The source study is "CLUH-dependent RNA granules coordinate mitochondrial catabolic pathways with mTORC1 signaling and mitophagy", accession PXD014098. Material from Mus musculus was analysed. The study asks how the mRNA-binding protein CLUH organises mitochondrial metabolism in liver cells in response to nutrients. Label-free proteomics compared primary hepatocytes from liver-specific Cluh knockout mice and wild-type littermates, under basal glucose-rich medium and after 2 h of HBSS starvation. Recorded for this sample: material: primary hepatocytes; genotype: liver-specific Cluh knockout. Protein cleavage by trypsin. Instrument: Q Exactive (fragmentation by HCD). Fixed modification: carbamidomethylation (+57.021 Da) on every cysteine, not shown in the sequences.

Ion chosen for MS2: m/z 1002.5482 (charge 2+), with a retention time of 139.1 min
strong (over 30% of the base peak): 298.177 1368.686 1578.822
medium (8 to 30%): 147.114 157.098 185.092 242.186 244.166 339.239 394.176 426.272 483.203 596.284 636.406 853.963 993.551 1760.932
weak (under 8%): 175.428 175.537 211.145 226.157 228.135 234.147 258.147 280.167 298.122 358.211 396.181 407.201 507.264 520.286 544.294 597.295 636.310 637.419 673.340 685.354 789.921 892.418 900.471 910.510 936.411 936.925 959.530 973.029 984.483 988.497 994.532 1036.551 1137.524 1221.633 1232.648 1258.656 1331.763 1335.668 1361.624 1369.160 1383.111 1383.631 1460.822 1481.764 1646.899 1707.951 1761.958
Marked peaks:
- y1, 147.114
- y2, 244.166
- y3, 358.211
- y4, 544.294
- y5, 673.340
- y7, 900.471
- y10++, 636.310
- y11, 1368.686
- y12, 1481.764
- y13, 1578.822
- y13++, 789.921
- y14++, 853.963
- y15++, 910.510
- b2, 185.092
- b3, 298.177
- b4, 426.272
- b6, 636.406
- b12, 1331.763
- b13, 1460.822
- b14, 1646.899
- b15, 1760.932
- y2-H2O, 226.157
- b3-H2O, 280.167
- a2, 157.098
- precursor-H2O++, 993.551
- internal PL, 211.145
- internal QV, 228.135
- internal LK, 242.186
- internal PLK, 339.239
- internal PLEEQ, 597.295
Sequence: SPLKPLPLEEQVEWNPK
Conf.: firm, 99%
Chemical formula: C93H146N22O27; Mass error: +4.5 ppm; Matched intensity: 74%; Residues the ladder does not order: S1-P2, L8-E10, Q11-V12